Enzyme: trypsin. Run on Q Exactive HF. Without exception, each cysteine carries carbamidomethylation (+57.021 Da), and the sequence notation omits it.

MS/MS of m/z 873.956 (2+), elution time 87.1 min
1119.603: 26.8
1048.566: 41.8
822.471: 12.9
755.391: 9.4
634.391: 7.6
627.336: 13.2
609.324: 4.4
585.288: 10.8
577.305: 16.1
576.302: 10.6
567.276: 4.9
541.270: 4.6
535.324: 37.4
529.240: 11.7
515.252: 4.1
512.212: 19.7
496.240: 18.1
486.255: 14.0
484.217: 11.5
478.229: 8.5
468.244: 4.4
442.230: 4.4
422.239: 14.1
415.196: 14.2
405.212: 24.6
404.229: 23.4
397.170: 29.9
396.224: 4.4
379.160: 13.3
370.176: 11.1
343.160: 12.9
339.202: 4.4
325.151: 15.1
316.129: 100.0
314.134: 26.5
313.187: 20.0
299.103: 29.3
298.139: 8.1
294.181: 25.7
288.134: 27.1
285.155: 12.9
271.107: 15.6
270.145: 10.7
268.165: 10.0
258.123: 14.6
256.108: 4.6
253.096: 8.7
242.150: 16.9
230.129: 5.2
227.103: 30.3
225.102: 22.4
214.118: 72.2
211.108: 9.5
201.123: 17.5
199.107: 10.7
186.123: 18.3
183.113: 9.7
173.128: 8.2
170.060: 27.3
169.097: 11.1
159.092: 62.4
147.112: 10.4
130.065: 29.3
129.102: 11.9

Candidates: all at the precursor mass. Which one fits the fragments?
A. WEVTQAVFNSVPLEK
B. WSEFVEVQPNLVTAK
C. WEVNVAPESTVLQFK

C fits best. Matching the b and y ions to the spectrum gives 3 for A, 1 for B and 11 for C.

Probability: 99%
Labelled peaks: 129.102 = y1-H2O, 147.112 = y1, 159.092 = imm. W, 268.165 = internal VAP, 285.155 = internal NVA, 288.134 = a2, 294.181 = y2, 298.139 = internal APE, 313.187 = internal VNV, 314.134 = internal PES, 316.129 = b2, 325.151 = internal EVN-H2O, 343.160 = internal EVN, 404.229 = y3-H2O, 405.212 = y3-NH3, 415.196 = b3, 422.239 = y3, 442.230 = internal EVNV, 512.212 = b4-NH3, 529.240 = b4, 535.324 = y4, 627.336 = internal PESTVL, 634.391 = y5, 822.471 = y7, 1048.566 = y9, 1119.603 = y10